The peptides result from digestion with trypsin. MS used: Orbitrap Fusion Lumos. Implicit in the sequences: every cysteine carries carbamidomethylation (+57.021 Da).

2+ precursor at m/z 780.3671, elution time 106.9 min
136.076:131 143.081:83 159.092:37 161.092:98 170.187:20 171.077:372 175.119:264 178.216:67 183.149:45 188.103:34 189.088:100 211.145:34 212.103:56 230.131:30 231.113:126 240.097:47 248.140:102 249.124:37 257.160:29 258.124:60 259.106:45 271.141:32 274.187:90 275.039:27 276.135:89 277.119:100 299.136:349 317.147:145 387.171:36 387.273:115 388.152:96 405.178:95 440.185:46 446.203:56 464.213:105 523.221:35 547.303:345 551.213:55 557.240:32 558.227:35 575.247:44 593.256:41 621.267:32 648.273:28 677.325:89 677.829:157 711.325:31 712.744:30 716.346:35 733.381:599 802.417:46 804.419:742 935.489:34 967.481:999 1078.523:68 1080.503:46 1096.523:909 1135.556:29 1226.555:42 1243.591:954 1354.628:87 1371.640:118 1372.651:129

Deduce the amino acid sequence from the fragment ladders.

The precursor m/z of 780.3671 at charge 2+ translates to a neutral mass of 1558.720 Da.

Beginning at water plus a proton (19.018), read the y ions from the C-terminus:
y1 175.119: +156.101 = R
y2 274.187: +99.068 = V
y3 387.273: +113.086 = L/I
y4 547.303: +160.030 = C(+57.02)
y5 733.381: +186.078 = W
y6 804.419: +71.038 = A
y7 967.481: +163.062 = Y
y8 1096.523: +129.042 = E
y9 1243.591: +147.068 = F
y10 1371.640: +128.049 = Q
From the final y ion to the full peptide (MH+): 188.09 = possibly S + T

Here is the b series, read from the N-terminus and starting from a proton (1.007):
b2 189.088: +188.081 = possibly G + M, or S + T
b3 317.147: +128.059 = Q
b4 464.213: +147.066 = F
b5 593.256: +129.043 = E

So far the sequence reads <gap 188.081>QFEYAWCLVR, with masses in place of the unread parts. L stands for leucine or isoleucine, which have the same mass.

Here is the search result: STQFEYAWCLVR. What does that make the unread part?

188.081: ST, 188.080 by calculation
The whole peptide comes to 1558.724 Da, against 1558.720 measured.

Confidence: 99%
Marked peaks: imm. Y 136.076, imm. W 159.092, a2 161.092, b2-H2O 171.077, y1 175.119, b2 189.088, QF-CO internal 248.140, FE-CO internal 249.124, y2-NH3 257.160, AW internal 258.124, FE-H2O internal 259.106, y2 274.187, QF internal 276.135, FE internal 277.119, b3-H2O 299.136, b3 317.147, y3 387.273, QFE internal 405.178, FEY internal 440.185, b4-H2O 446.203, b4 464.213, y4 547.303, b5-H2O 575.247, b5 593.256, y10-H2O++ 677.325, y5-NH3 716.346, y5 733.381, y6 804.419, y7 967.481, y8-H2O 1078.523, y8 1096.523, y9-NH3 1226.555, y9 1243.591, y10-NH3 1354.628, y10 1371.640, y10 13C 1372.651